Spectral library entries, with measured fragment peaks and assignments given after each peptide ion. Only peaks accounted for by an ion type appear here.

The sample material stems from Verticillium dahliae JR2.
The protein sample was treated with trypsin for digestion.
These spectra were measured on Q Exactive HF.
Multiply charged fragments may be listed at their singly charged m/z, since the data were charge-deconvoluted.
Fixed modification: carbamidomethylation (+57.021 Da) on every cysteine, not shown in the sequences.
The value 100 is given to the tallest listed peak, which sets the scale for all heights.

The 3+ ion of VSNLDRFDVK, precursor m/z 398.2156
84.081 51 imm(K-NH3)
86.097 18 imm(L/I)
87.056 3 imm(N)
88.040 3 imm(D)
120.081 20 imm(F)
129.102 100 y(1)-H2O+
130.087 57 y(1)-NH3+
147.113 99 y(1)+
159.113 28 a(2)+
187.107 11 b(2)+
202.082 28 internal-SN
228.171 14 y(2)-H2O+
229.153 3 y(2)-NH3+
246.181 93 y(2)+
419.203 12 internal-DRF
534.233 10 internal-DRFD
547.287 4 y(9)++
779.413 4 y(6)+
892.483 5 y(7)+
947.455 4 b(8)+
Probability: 99%

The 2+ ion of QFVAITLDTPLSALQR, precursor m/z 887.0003
175.119 8 y(1)+
242.150 4 internal-LQ
247.144 6 internal-FV
248.139 33 a(2)+
258.124 16 b(2)-H2O+
259.104 5 b(2)-NH3+
276.134 40 b(2)+
313.187 6 internal-ALQ
318.181 9 internal-FVA
357.192 13 b(3)-H2O+
358.175 47 b(3)-NH3+
375.202 38 b(3)+
428.229 22 b(4)-H2O+
429.213 31 b(4)-NH3+
446.239 19 b(4)+
487.297 4 y(4)+
541.314 5 b(5)-H2O+
542.299 3 b(5)-NH3+
574.332 5 y(5)+
642.359 4 b(6)-H2O+
784.467 38 y(7)+
1000.539 41 y(9)+
1113.627 32 y(10)+
1196.655 4 y(11)-H2O+
1214.672 100 y(11)+
1327.755 27 y(12)+
1398.793 33 y(13)+
1497.857 11 y(14)+
Probability: 99%

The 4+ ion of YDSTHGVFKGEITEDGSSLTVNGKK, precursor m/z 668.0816
186.123 16 internal-KG
187.144 4 internal-IT-CO
201.123 7 internal-SL
203.103 3 internal-TE-CO
215.138 8 internal-IT
231.097 10 internal-TE
251.103 11 a(2)+
275.207 7 y(2)+
279.098 17 b(2)+
300.165 10 internal-NGK
315.166 3 internal-KGE
332.228 17 y(3)+
403.145 3 internal-TEDG
429.247 4 y(4)-NH3+
446.272 36 y(4)+
545.341 44 y(5)+
576.244 3 a(5)+
604.234 3 b(5)+
646.389 100 y(6)+
732.332 2 a(7)+
760.323 19 b(7)+
846.505 25 y(8)+
903.407 3 b(17)-H2O++
907.387 16 b(8)+
933.535 3 y(9)+
946.909 3 b(18)-H2O++
990.557 3 y(10)+
1105.577 4 y(11)+
Probability: 99%

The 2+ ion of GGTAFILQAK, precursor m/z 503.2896
74.061 36 imm(T)
84.045 40 imm(Q-NH3)
84.081 40 imm(K-NH3)
86.097 100 imm(L/I)
101.072 24 imm(Q)
120.081 51 imm(F)
129.103 72 y(1)-H2O+
130.086 22 y(1)-NH3+
147.113 39 y(1)+
198.087 84 b(3)-H2O+
216.097 53 b(3)+
218.150 52 y(2)+
233.165 19 internal-FI-CO
242.151 22 internal-LQ
261.160 23 internal-FI
269.125 57 b(4)-H2O+
328.199 27 y(3)-H2O+
329.181 31 y(3)-NH3+
346.207 32 y(3)+
459.294 75 y(4)+
572.379 63 y(5)+
719.444 99 y(6)+
790.484 25 y(7)+
Probability: 99%

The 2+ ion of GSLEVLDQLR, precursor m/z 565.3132
84.045 7 imm(E-H2O)
86.097 100 imm(L/I)
101.072 4 imm(Q)
102.055 8 imm(E)
145.061 4 b(2)+
173.129 7 internal-SL-CO
175.119 21 y(1)+
183.114 4 internal-SL-H2O
201.123 10 internal-SL
215.139 11 internal-LE-CO
240.135 33 b(3)-H2O+
243.134 24 internal-LE
244.092 6 internal-DQ
258.145 6 b(3)+
288.202 5 y(2)+
359.191 2 a(4)+
369.176 5 b(4)-H2O+
387.186 7 b(4)+
416.262 20 y(3)+
531.289 23 y(4)+
644.373 43 y(5)+
743.441 42 y(6)+
854.469 3 y(7)-H2O+
872.483 23 y(7)+
Probability: 99%